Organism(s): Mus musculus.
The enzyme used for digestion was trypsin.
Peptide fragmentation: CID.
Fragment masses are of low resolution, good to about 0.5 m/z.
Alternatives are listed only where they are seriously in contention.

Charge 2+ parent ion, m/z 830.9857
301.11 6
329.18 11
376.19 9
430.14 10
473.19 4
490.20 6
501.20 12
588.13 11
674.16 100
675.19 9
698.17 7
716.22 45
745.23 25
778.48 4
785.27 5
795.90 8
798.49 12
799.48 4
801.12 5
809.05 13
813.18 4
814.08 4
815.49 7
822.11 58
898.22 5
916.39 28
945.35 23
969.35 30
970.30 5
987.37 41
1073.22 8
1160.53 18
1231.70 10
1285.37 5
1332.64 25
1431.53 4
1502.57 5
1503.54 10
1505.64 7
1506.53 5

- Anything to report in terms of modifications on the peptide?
  Yes, it has a TMT 6/10/11-plex tag on the N-terminus and a TMT 6/10/11-plex tag on K12.

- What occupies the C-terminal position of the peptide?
  Lysine (K)

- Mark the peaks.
  301.11 a1
329.18 b1
376.19 y1
430.14 b2
490.20 y2
501.20 b3
588.13 b4
674.16 y4
675.19 y4 isotope
698.17 b5-H2O
716.22 b5
745.23 y5
815.49 y6-NH3
822.11 parent-H2O++
898.22 b7-H2O
916.39 b7
945.35 y7
969.35 b8-H2O
987.37 b8
1073.22 y8
1160.53 y9
1231.70 y10
1285.37 b11
1332.64 y11

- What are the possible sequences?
  (tmt)-VTASQLSAPSNK(tmt) [confident]

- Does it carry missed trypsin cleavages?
  None were missed.

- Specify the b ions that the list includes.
  b1, b2, b3, b4, b5, b7, b8 and b11.

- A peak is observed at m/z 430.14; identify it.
  The ion at m/z 430.14 is b2, corresponding to the first 2 residues (VT), charge 1+.